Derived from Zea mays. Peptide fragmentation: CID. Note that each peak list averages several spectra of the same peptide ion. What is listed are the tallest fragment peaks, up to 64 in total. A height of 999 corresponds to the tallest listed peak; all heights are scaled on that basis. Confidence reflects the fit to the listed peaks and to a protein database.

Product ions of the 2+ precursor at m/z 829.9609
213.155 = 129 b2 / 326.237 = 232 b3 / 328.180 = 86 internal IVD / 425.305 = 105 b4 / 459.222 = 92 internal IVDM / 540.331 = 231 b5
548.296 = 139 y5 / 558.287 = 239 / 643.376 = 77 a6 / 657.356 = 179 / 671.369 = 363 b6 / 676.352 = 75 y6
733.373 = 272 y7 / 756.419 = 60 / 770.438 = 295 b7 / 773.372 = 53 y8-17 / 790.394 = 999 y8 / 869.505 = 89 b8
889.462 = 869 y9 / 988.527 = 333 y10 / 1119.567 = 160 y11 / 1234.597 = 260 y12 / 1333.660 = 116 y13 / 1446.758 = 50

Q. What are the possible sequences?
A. VIIVDMVVGGQSSNIK (prob. 99%)

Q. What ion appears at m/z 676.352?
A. m/z 676.352 = y6; the last 6 residues (QSSNIK), charge 1+.

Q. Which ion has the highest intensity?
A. Peak m/z 790.394 -> y8: the last 8 residues (GGQSSNIK), charge 1+.